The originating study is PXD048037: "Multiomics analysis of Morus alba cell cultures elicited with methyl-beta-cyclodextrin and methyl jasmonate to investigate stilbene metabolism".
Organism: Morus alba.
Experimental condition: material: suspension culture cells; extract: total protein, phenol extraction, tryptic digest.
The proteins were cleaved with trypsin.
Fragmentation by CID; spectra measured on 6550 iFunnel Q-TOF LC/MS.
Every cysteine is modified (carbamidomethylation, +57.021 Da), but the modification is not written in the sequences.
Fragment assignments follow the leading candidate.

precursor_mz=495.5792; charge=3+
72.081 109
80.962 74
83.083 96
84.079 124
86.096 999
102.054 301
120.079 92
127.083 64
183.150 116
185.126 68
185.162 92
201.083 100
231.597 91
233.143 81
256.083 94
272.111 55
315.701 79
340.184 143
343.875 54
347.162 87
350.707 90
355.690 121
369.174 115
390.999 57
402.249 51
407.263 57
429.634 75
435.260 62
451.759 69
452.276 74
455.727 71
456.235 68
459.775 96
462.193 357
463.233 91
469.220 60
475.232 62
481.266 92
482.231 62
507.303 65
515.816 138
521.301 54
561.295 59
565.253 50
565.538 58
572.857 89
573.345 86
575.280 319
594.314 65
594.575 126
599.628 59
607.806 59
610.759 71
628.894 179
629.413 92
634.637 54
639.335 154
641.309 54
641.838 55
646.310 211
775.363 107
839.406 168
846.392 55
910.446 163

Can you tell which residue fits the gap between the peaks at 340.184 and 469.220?
The separation is 129.036, consistent with glutamate (E) at residue mass 129.043.

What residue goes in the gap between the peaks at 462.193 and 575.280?
It works out to 113.087, which fits leucine or isoleucine (L/I) (residue mass 113.084).

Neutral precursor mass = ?
First m/z − 1.00728, then × 3: 1483.716 Da.

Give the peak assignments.
347.162,y(3) +DGR
462.193,y(4) +D
231.597,y(4)^2
575.280,y(5) +I
646.310,y(6) +A
775.363,y(7) +E
846.392,y(8) +A
340.184,b(3) +PLE
469.220,b(4) +E
639.335,b(6) +GL
839.406,b(8) +AE
910.446,b(9) +A
183.150,a(2)
185.126,internal LA
86.096,imm(L/I)
102.054,imm(E)

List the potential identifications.
* PLEEGLAEAIDDGR (very high)

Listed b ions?
b3, b4, b6, b8 and b9.